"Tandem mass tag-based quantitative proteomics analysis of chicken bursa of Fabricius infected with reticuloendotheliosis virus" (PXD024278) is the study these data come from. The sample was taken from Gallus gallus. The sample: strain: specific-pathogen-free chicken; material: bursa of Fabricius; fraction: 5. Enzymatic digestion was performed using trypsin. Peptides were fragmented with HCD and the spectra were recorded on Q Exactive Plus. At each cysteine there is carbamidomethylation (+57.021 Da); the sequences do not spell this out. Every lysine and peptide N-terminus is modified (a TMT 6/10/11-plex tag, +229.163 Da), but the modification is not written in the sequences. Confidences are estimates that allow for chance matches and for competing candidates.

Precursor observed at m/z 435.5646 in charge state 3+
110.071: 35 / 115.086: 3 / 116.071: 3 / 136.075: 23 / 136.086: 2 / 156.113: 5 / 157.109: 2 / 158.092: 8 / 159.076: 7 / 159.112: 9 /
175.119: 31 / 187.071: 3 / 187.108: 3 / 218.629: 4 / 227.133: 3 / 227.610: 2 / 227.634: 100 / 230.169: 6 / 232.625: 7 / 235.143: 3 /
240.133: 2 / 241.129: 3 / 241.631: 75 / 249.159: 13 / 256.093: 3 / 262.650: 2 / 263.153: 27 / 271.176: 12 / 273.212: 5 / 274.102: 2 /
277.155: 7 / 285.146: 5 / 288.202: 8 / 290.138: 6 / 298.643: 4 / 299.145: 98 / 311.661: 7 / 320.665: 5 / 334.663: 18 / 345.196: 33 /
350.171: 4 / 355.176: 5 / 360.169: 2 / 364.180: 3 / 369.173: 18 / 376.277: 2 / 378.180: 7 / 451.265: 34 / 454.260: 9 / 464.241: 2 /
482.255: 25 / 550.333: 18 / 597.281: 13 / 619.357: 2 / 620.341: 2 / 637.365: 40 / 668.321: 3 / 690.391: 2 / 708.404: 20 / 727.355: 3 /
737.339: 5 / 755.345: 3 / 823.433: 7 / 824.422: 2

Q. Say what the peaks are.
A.
y1 +R: 175.119
y2 +L: 288.202
y3 +Y: 451.265
y4 +V: 550.333
y5 +S: 637.365
y6 +A: 708.404
y7 +D: 823.433
b1 +D: 345.196
b2 +H: 482.255
b2(2+): 241.631
b3 +D: 597.281
b3(2+): 299.145
b4 +A: 668.321
b4(2+): 334.663
b5 +S: 755.345
b5(2+): 378.180
y1-H2O: 157.109
y1-NH3: 158.092
y2-NH3: 271.176
y5-H2O: 619.357
y5-NH3: 620.341
y6-H2O: 690.391
b2-H2O: 464.241
b2-H2O(2+): 232.625
b3-H2O(2+): 290.138
b5-H2O: 737.339
b5-H2O(2+): 369.173
a2: 454.260
a5: 727.355
int. AS: 159.076
int. SV-CO: 159.112
int. DA: 187.071
int. SV: 187.108
int. YL-CO: 249.159
int. DAS-H2O: 256.093
int. DAS: 274.102
int. YL: 277.155
int. SVY: 350.171
H immonium: 110.071
Y immonium: 136.075
cleaved tag: 230.169

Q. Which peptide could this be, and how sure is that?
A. DHDASVYLR (99%)

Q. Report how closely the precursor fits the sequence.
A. Theory gives m/z 435.5647; the error is then -0.3 ppm.

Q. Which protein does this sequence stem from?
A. Sarcosine dehydrogenase, mitochondrial (SARDH, A0A8V1AFU8), residues 578 to 586.

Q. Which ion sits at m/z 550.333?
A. The ion y4 accounts for m/z 550.333: the last 4 residues (VYLR), charge 1+.

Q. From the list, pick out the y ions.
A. y1, y2, y3, y4, y5, y6 and y7.